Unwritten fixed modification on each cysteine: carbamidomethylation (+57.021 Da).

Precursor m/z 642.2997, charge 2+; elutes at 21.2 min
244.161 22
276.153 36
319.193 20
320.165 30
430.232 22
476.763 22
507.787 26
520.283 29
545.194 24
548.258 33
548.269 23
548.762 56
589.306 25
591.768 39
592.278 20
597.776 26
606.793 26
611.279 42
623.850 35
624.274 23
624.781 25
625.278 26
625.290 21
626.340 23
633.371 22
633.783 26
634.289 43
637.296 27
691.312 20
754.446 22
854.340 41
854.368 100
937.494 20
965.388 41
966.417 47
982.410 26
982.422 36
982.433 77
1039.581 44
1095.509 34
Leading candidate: TSIQYYHDEK
Conf.: confident, 99%
Formula: C57H82N14O20 | Precursor mass error: +1.5 ppm | Bonds covered: 6 of 9 | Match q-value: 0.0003 | Neutral mass: 1282.585 Da | Order taken from the database: Y6-D8, E9-K10
Interpreted peaks: 276.153 -> y_2, 691.312 -> y_5, 854.368 -> y_6, 982.422 -> y_7, 1095.509 -> y_8, 548.258 -> y_8²⁺, 591.768 -> y_9²⁺, 430.232 -> b_4, 965.388 -> y_7-NH3, 633.783 -> p-NH3²⁺

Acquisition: Species: Candidatus Lokiarchaeum ossiferum. Experimental condition: material: formaldehyde-crosslinked cell lysate; treatment: anti-Lokiactin antibody pull-down; extract: immunoprecipitation, on-bead digest. The proteins were cleaved with trypsin. Recorded on timsTOF HT.